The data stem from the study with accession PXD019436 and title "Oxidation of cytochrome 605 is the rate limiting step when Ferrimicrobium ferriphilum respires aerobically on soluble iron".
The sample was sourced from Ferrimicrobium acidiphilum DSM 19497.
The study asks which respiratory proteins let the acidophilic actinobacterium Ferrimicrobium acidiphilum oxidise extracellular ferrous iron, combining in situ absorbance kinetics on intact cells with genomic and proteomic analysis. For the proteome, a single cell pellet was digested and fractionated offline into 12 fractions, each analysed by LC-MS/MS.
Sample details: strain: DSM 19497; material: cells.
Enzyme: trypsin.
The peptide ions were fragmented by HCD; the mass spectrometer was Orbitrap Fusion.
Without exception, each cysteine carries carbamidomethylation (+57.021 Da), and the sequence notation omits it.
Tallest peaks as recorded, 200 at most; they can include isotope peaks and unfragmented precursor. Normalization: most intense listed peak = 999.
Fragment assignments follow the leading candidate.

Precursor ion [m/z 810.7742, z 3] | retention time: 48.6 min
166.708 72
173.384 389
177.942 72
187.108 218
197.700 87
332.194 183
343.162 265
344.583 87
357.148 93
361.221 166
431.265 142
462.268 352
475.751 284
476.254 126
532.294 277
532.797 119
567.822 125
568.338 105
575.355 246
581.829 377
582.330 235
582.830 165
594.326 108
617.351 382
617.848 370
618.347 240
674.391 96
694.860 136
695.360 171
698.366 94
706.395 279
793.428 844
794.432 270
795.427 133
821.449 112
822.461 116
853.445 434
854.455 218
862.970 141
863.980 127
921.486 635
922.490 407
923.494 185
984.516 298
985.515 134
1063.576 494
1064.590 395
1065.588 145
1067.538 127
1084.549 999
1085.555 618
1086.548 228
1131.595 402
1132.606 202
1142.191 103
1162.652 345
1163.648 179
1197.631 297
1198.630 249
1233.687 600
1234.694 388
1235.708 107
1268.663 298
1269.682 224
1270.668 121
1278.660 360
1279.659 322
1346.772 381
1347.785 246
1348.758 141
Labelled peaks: 1084.549: y9; 793.428: y7; 921.486: y8; 1085.555: y9 iso1; 1233.687: b11; 1063.576: b9; 853.445: b7; 922.490: y8 iso1; 1234.694: b11 iso1; 617.351: b11^2; 1346.772: b12; 581.829: b10^2; 617.848: b11^2 iso1; 462.268: y4; 1162.652: b10; 1268.663: y11; 1197.631: y10; 475.751: b8^2; 706.395: y6; 532.294: b9^2; 794.432: y7 iso1; 1198.630: y10 iso1; 1347.785: b12 iso1; 575.355: y5; 618.347: b11^2 iso2; 582.330: b10^2 iso1; 854.455: b7 iso1; 187.108: internal SV; 923.494: y8 iso2; 1163.648: b10 iso1; 361.221: y3; 582.830: b10^2 iso2; 862.970: b15^2; 476.254: internal ALYQ; 532.797: b9^2 iso1; 1235.708: b11 iso2
Call: VRPIEEEPLVALYQSMLTSVR (confident)
Chemical formula: C108H180N28O33S | Theoretical neutral mass: 2429.2988 Da | Precursor mass error: +0.8 ppm | Share of listed intensity explained: 67% | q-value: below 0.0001
Another precursor seems to contribute: DVQFFYNLYVANK/2 at m/z 810.91, with 332.194: y3; 343.162: b3; 431.265: y4; 594.326: y5; 821.449: y7; 984.516: y8; 1131.595: y9; 1278.660: y10